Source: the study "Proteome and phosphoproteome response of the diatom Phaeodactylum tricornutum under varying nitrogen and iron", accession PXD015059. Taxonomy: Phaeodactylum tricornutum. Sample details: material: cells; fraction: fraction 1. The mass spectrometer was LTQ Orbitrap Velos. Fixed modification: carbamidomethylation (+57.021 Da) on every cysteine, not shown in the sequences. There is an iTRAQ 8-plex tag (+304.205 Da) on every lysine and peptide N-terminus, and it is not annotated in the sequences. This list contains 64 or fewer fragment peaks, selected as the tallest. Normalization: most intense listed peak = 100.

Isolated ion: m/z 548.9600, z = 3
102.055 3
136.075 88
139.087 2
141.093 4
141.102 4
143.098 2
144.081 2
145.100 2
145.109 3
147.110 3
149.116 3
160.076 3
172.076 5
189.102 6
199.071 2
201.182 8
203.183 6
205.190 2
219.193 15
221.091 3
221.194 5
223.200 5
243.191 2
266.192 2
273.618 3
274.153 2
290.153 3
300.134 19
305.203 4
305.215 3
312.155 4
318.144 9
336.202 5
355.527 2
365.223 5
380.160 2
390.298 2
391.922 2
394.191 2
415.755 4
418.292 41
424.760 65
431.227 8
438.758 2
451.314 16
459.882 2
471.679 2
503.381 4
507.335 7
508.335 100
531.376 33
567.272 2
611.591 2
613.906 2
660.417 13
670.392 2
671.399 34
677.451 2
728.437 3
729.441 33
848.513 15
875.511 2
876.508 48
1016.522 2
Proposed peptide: LLES(+79.97)FYGK 99%
Modifications: phosphorylation on S4
Chemical formula: C60[13C]14H118N15[15N]2O22P
Explained intensity: 62%
Cleavages seen: 6 of 7
Residues the ladder does not order: S4-F5
Labelled peaks: 508.335 = y_2 | 136.075 = immonium Y | 876.508 = b_5-H3PO4 | 418.292 = b_1 | 671.399 = y_3 | 729.441 = b_4-H3PO4 | 531.376 = b_2 | 451.314 = y_1 | 660.417 = b_3 | 336.202 = y_3^2+ | 503.381 = a_2 | 102.055 = immonium E | 221.091 = int(YG) | 305.215 = tag ion | 390.298 = a_1 | 1016.522 = y_6-H3PO4